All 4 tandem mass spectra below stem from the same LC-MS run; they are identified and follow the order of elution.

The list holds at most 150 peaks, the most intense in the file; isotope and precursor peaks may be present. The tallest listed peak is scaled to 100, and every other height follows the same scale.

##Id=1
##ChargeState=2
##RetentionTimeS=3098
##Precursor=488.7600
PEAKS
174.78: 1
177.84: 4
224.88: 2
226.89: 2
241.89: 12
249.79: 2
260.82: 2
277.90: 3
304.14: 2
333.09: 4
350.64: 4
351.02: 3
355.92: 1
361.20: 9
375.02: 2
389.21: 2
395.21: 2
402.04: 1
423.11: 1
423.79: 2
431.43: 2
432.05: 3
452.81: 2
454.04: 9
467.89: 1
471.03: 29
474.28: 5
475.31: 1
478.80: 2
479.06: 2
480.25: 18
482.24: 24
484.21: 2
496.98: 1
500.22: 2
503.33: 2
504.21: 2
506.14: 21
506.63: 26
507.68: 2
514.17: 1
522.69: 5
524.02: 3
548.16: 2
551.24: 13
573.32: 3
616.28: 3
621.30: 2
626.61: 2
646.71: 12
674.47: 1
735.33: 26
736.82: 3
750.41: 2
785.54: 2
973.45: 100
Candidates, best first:
* LQNFIGER, 98%
Monoisotopic mass: 975.5138 Da
Protein's organism: Desulfobacula toluolica
Matched peaks: b2 (241.89), y3 (361.20), y4 (474.28), y4 13C (475.31), b4 (503.33), b5 (616.28), y5 (621.30), y6 (735.33)

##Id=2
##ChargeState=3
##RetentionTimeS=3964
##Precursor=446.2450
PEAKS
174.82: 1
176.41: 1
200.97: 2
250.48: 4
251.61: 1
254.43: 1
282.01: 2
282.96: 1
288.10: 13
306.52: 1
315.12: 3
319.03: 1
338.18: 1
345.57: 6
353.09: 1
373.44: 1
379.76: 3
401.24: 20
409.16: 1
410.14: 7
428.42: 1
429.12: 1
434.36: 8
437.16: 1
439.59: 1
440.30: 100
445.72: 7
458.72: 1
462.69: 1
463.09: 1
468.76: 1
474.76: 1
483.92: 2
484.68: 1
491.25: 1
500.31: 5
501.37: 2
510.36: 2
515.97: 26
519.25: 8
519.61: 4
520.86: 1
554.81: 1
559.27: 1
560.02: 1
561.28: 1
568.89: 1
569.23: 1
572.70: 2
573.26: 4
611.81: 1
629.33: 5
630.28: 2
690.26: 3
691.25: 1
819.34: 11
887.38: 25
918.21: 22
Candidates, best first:
* EAVAHAEEVLLR, 99%
Monoisotopic mass: 1335.7147 Da
Protein's organism: Desulfobacula toluolica
Matched peaks: y2 (288.10), y5^2+ (315.12), b7-H2O^2+ (345.57), y3 (401.24), b8-H2O^2+ (410.14), parent-H2O^3+ (440.30), y8^2+ (483.92), y4 (500.31), y4 13C (501.37), y9^2+ (519.25), y5 (629.33), y5 13C (630.28), b7-H2O (690.26), b7-H2O 13C (691.25), b8-H2O (819.34)

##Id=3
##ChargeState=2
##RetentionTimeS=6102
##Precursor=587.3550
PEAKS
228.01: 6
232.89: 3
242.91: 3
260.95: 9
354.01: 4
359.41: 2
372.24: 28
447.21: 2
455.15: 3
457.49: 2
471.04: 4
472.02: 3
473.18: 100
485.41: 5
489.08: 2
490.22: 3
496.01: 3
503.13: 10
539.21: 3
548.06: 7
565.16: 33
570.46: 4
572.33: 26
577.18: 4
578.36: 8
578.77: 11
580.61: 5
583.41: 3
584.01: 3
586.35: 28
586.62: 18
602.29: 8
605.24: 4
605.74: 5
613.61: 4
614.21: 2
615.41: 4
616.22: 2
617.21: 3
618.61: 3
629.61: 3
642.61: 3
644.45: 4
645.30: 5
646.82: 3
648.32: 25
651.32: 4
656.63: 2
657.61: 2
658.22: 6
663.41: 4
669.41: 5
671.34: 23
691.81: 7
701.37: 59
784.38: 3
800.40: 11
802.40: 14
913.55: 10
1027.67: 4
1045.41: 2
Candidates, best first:
* LFLEVVTPQK, 95%
Monoisotopic mass: 1172.6805 Da
Protein's organism: Desulfobacula toluolica
Matched peaks: b2 (260.95), y3 (372.24), y4-H2O (455.15), y4 (473.18), b4 (503.13), y5 (572.33), parent-H2O^2+ (578.36), b5 (602.29), y6 (671.34), b6 (701.37), b7-H2O (784.38), y7 (800.40), b7 (802.40), y8 (913.55), b9 (1027.67)

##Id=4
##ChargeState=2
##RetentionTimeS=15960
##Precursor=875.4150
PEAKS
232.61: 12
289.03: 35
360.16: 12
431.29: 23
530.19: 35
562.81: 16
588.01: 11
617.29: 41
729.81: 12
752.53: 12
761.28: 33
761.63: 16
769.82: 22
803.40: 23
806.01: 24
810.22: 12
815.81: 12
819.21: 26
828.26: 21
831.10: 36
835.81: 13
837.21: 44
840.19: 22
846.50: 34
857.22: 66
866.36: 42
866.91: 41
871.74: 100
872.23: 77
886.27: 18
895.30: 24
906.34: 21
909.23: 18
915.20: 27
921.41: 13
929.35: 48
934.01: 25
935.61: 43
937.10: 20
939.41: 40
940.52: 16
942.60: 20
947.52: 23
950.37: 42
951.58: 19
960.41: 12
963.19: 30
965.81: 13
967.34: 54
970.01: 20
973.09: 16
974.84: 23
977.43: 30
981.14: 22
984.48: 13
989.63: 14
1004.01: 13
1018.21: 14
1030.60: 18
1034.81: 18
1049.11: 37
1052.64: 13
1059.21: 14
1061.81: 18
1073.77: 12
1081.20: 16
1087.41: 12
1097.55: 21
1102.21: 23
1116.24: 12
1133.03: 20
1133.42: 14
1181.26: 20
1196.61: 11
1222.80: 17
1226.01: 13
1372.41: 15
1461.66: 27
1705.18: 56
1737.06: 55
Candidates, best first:
* EVLGEGNFTWSVAAGGR, 99%
Monoisotopic mass: 1748.8482 Da
Protein's organism: Desulfobacula toluolica
Matched peaks: y3 (289.03), y4 (360.16), y5 (431.29), y6 (530.19), y7 (617.29), y15^2+ (761.28), y8 (803.40), b8-H2O (828.26), b8 (846.50), parent-H2O^2+ (866.36), b9-H2O (929.35), b9 (947.52), b10 (1133.42), y12 (1222.80), b14 (1461.66)

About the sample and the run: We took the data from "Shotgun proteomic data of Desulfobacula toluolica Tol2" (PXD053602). The sample analysed here came from Desulfobacula toluolica Tol2. Sample conditions: strain: Tol2; material: cells. Enzyme used for proteolysis: trypsin. Instrument for these spectra: Bruker Daltonics amaZon series. Fragment m/z values are accurate only to about 0.5.